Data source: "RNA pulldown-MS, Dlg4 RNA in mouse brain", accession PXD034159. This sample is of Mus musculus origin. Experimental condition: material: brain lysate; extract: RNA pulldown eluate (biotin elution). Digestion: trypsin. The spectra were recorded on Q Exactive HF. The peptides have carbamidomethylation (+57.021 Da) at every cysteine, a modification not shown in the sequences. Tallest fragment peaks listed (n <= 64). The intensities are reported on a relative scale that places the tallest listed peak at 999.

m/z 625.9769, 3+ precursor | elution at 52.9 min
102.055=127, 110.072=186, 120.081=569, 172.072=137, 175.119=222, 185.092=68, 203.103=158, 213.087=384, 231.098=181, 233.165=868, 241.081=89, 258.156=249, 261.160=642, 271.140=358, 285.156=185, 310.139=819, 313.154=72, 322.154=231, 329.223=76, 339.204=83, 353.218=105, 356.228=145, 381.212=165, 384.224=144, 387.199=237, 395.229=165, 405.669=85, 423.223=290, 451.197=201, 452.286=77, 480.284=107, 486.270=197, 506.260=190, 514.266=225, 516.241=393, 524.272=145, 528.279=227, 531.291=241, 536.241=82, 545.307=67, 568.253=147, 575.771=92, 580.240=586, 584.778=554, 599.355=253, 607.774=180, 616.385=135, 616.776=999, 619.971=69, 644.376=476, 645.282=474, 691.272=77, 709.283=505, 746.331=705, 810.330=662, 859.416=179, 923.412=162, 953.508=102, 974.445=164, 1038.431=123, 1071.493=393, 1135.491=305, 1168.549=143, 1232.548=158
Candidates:
  LFVGNLPPDITEEEM[Oxidation]R - confident
Modifications: oxidation on M15
Share of listed intensity explained: 86%
Bond coverage: 12 of 15
Protein: Non-POU domain-containing octamer-binding protein (Nono, Q99K48)
Location: 78-93
Protein's organism: Mus musculus
Observed mass: 1874.909 Da
Stretches of unproven order: L1-F2, V3-N5
Identified fragments: {"y(1)": 175.119, "y(2)": 322.154, "y(3)": 451.197, "y(4)": 580.240, "y(5)": 709.283, "y(6)": 810.330, "y(6)++": 405.669, "y(7)": 923.412, "y(8)": 1038.431, "y(9)": 1135.491, "y(9)++": 568.253, "y(10)": 1232.548, "y(10)++": 616.776, "b(2)": 261.160, "b(5)": 531.291, "b(6)": 644.376, "b(9)": 953.508, "y(2)-CH4SO": 258.156, "y(3)-CH4SO": 387.199, "y(4)-CH4SO": 516.241, "y(5)-CH4SO": 645.282, "y(5)-H2O": 691.272, "y(6)-CH4SO": 746.331, "y(7)-CH4SO": 859.416, "y(8)-CH4SO": 974.445, "y(9)-CH4SO": 1071.493, "y(10)-CH4SO": 1168.549, "y(10)-CH4SO++": 584.778, "y(10)-H2O++": 607.774, "b(5)-NH3": 514.266, "a(2)": 233.165, "a(6)": 616.385, "p-H2O+++": 619.971, "int(GN)": 172.072, "int(PD-CO)": 185.092, "int(TE-CO)": 203.103, "int(PD)": 213.087, "int(TE)": 231.098, "int(VGN)": 271.140, "int(GNL)": 285.156, "int(PPD)": 310.139, "int(VGNL)": 384.224, "int(LPPD)": 423.223, "int(PPDIT)": 524.272, "Imm-E": 102.055, "Imm-F": 120.081}